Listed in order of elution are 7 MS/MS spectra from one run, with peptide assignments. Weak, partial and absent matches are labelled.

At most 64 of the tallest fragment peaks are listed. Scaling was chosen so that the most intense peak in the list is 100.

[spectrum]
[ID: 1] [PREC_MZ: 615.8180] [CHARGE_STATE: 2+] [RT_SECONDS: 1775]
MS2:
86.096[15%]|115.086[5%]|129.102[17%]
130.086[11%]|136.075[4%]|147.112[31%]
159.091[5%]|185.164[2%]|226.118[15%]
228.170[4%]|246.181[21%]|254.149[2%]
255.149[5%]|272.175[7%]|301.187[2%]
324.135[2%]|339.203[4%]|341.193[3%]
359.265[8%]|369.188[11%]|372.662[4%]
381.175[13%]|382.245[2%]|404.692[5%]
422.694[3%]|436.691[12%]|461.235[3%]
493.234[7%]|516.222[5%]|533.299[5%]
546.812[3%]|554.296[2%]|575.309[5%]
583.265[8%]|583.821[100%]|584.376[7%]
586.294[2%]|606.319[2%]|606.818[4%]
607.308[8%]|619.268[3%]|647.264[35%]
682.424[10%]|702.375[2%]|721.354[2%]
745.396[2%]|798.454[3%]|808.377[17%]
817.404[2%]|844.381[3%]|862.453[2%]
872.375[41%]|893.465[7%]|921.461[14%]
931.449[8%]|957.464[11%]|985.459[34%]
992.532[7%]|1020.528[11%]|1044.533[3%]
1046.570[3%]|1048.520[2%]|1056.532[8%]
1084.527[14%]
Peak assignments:
y1+	147.112
y2+	246.181
y3+	359.265
y5+	584.376
y7+	862.453
y9+	1048.520
b3+	369.188
b4+	516.222
b5+	647.264
b5++	324.135
b6++	372.662
b7+	872.375
b7++	436.691
b8+	985.459
b8++	493.234
b9+	1084.527
y1-H2O+	129.102
y1-NH3+	130.086
y2-H2O+	228.170
y7-CH4SO+	798.454
b5-CH4SO+	583.265
b7-CH4SO+	808.377
b8-CH4SO+	921.461
b9-CH4SO+	1020.528
a3+	341.193
a5+	619.268
a7+	844.381
a8+	957.464
a9+	1056.532
prec-CH4SO++	583.821
prec-H2O++	606.818
prec-NH3++	607.308
int PQ	226.118
int PQL	339.203
L/I immonium	86.096
Shortlist:
1. (+26)-RADM(ox)MPQLVK, moderate, 70%

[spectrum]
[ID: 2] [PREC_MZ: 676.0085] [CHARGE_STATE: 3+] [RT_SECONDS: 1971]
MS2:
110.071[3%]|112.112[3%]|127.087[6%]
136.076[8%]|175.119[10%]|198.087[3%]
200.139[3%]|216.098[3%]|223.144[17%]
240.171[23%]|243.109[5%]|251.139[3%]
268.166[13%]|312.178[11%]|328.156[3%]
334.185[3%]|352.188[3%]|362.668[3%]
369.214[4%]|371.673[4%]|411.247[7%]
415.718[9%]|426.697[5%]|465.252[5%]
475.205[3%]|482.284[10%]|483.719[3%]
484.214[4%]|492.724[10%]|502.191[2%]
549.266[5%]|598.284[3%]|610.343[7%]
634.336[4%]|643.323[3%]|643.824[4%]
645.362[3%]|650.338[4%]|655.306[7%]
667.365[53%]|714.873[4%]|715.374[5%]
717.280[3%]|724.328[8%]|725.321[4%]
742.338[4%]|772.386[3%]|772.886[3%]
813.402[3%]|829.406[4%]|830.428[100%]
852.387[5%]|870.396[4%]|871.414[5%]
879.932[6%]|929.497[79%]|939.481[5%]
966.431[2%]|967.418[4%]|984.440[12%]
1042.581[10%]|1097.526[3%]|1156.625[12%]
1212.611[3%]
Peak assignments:
y1+	175.119
y2+	312.178
y3+	411.247
y4+	482.284
y5+	610.343
y6+	667.365
y6++	334.185
y7+	830.428
y7++	415.718
y8+	929.497
y8++	465.252
y9+	1042.581
y10+	1156.625
y13++	714.873
y14++	772.386
y15++	829.406
y16++	879.932
b2+	268.166
b3+	369.214
b5+	598.284
b6+	655.306
b7+	742.338
b8+	870.396
b9+	984.440
b10+	1097.526
y6-NH3+	650.338
y7-NH3+	813.402
y11-NH3++	634.336
y16-NH3++	871.414
b2-NH3+	251.139
b3-NH3+	352.188
b7-H2O+	724.328
b8-H2O+	852.387
b9-H2O+	966.431
b9-NH3+	967.418
a1+	127.087
a2+	240.171
int TN-H2O	198.087
int TN	216.098
int QN	243.109
H immonium	110.071
Y immonium	136.076
y13++ iso1	715.374
y14++ iso1	772.886
Shortlist:
1. (+26)-QLTNDGSQNIVYGQAVHR, high, 85%
PTMs: an acetaldehyde adduct on the N-terminus
Precursor error: +0.4 ppm

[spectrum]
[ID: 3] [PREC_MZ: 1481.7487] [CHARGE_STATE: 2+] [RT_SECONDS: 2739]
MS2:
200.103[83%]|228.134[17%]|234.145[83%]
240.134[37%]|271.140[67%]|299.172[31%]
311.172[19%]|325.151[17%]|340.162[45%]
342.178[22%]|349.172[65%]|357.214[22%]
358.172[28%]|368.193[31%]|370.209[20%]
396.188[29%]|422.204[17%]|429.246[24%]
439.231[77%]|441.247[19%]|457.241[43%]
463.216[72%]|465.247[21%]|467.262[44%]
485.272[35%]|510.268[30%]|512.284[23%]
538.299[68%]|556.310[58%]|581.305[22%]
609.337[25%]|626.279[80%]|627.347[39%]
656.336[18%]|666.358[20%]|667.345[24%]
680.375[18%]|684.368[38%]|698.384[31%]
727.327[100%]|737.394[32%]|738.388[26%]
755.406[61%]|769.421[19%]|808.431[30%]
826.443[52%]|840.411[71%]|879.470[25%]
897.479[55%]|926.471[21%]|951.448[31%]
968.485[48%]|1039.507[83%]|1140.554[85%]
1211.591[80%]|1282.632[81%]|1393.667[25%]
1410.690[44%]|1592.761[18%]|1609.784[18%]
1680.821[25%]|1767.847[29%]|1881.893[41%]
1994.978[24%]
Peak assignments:
y2+	234.145
y3+	349.172
y4+	463.216
y5+	626.279
y6+	727.327
y7+	840.411
y9+	1039.507
y10+	1140.554
y11+	1211.591
y12+	1282.632
y13+	1410.690
y15+	1609.784
y16+	1680.821
y17+	1767.847
y18+	1881.893
y19+	1994.978
b2+	200.103
b3+	271.140
b4+	358.172
b5+	457.241
b6+	556.310
b7+	684.368
b8+	755.406
b9+	826.443
b10+	897.479
y8-NH3+	951.448
y13-NH3+	1393.667
y15-NH3+	1592.761
b4-H2O+	340.162
b5-H2O+	439.231
b6-H2O+	538.299
b7-H2O+	666.358
b7-NH3+	667.345
b8-H2O+	737.394
b9-H2O+	808.431
b10-H2O+	879.470
a5+	429.246
int VQ	228.134
int VQA	299.172
int QAAA	342.178
int ASVV	357.214
int VQAA	370.209
Shortlist:
1. AQASVVQAAAALNSAQAQAATAQLTYNN(deam)SK, very high, 98%
PTMs: deamidation on N28
Precursor error: +1.2 ppm

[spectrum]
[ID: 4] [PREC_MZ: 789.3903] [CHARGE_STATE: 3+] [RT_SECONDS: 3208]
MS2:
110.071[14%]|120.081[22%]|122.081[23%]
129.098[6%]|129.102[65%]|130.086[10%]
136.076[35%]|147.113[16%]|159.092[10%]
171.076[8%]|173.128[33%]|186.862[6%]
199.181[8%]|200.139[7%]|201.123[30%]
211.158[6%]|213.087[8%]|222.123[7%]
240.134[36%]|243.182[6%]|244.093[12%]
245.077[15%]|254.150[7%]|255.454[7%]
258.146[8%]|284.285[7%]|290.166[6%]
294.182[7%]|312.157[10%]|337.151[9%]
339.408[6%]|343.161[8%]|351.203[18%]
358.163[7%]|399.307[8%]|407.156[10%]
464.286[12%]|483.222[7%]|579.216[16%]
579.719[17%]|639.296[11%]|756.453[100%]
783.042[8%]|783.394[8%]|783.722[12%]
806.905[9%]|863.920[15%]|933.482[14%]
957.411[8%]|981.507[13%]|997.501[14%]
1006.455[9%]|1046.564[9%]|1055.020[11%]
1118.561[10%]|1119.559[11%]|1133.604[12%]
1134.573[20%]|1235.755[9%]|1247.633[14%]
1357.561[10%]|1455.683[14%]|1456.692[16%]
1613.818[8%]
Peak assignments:
y1+	147.113
y2+	294.182
y3+	351.203
y4+	464.286
y8+	997.501
y9+	1134.573
y10+	1247.633
y15++	933.482
y17++	1055.020
b2+	258.146
b8+	1006.455
y1-H2O+	129.102
y1-NH3+	130.086
b2-H2O+	240.134
b4-H2O+	483.222
prec-H2O+++	783.394
prec-NH3+++	783.722
int VEN	343.161
int NEY	407.156
H immonium	110.071
F immonium	120.081
Y immonium	136.076
W immonium	159.092
Shortlist:
1. EKNEYVENILHDISW(diox)LGFK, high, 85%
PTMs: dioxidation on W15
Precursor error: -4.2 ppm

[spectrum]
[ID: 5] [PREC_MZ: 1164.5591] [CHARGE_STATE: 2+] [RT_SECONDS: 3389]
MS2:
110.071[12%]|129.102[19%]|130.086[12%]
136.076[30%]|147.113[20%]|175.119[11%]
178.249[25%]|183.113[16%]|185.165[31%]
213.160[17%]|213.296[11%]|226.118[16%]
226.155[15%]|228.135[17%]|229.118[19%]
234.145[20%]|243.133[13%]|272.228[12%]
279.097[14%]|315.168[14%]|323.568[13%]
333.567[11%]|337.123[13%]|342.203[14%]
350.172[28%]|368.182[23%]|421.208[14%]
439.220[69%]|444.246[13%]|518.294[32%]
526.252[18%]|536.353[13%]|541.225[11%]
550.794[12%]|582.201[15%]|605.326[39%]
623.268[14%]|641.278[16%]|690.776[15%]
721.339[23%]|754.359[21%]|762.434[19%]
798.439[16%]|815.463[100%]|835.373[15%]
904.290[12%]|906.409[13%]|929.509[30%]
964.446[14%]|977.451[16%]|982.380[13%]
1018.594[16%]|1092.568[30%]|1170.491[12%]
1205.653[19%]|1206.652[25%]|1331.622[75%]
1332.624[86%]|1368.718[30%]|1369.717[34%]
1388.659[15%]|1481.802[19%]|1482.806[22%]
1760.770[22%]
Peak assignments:
y1+	147.113
y2+	234.145
y5+	518.294
y6+	605.326
y8+	815.463
y9+	929.509
y10+	1092.568
y11+	1205.653
y12+	1368.718
y13+	1481.802
b2+	213.160
b3+	342.203
y1-H2O+	129.102
y1-NH3+	130.086
y4-NH3+	444.246
y8-NH3+	798.439
a2+	185.165
int LNS	315.168
Y immonium	136.076
y11+ iso1	1206.652
y12+ iso1	1369.717
y13+ iso1	1482.806
Shortlist:
1. IVEGDDGC(cam)LYIYNPLSGLNSK via the M+1 peak, low, 40%

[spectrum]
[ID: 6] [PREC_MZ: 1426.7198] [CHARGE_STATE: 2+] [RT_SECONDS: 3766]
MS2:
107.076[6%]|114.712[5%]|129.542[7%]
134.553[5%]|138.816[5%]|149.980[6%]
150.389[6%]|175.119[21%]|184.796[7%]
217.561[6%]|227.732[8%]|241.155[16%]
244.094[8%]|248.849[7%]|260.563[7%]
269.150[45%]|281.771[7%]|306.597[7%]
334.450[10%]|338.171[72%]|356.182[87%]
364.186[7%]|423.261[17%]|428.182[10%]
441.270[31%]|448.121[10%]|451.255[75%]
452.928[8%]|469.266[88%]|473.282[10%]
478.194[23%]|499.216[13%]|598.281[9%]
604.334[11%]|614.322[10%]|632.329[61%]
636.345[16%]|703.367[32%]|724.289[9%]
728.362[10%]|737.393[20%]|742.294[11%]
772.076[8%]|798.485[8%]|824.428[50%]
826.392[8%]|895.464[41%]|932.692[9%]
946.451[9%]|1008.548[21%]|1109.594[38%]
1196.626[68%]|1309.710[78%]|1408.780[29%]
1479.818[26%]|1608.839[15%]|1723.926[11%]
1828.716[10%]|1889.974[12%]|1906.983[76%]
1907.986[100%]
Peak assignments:
y1+	175.119
y4+	473.282
y5+	636.345
y6+	737.393
y7+	824.428
y8+	895.464
y9+	1008.548
y10+	1109.594
y11+	1196.626
y12+	1309.710
y13+	1408.780
y14+	1479.818
y18+	1906.983
b2+	269.150
b3+	356.182
b4+	469.266
b5+	632.329
b6+	703.367
b8+	946.451
y18-NH3+	1889.974
b3-H2O+	338.171
b4-H2O+	451.255
b5-H2O+	614.322
a2+	241.155
a4+	441.270
a5+	604.334
int QD	244.094
int SIY	364.186
int YAQD	478.194
int PSNEA	499.216
int PSNEAV	598.281
y18+ iso1	1907.986
Shortlist:
1. (+26)-LESIYAQDPSNEAVLSTLASTYNALR, high, 90%
PTMs: an acetaldehyde adduct on the N-terminus
Precursor error: +0.4 ppm

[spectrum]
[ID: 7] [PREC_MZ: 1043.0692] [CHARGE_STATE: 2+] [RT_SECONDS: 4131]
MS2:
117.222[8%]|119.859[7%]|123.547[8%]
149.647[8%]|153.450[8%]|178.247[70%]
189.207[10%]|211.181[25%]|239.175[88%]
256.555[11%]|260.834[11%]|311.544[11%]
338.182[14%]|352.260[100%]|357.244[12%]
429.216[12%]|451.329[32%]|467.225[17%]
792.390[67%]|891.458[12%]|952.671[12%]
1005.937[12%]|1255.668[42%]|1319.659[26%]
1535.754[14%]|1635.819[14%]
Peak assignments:
y2+	338.182
y3+	467.225
y6+	792.390
y7+	891.458
y11+	1319.659
y13+	1535.754
b2+	239.175
b3+	352.260
b4+	451.329
y11-CH4SO+	1255.668
a2+	211.181
int PAM(ox)L	429.216
Shortlist:
1. (+26)-VLLVVDTPAM(ox)LVPLDEYR, high, 85%
PTMs: an acetaldehyde adduct on the N-terminus and oxidation on M10
Precursor error: +0.5 ppm

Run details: Source organism: Prevotella intermedia ATCC 25611 = DSM 20706. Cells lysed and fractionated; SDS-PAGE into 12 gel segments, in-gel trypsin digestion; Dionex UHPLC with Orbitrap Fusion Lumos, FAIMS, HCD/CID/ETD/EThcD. Recorded for this sample: strain: ATCC 25611. Cleavage enzyme: trypsin. Spectrometer: Orbitrap Fusion Lumos.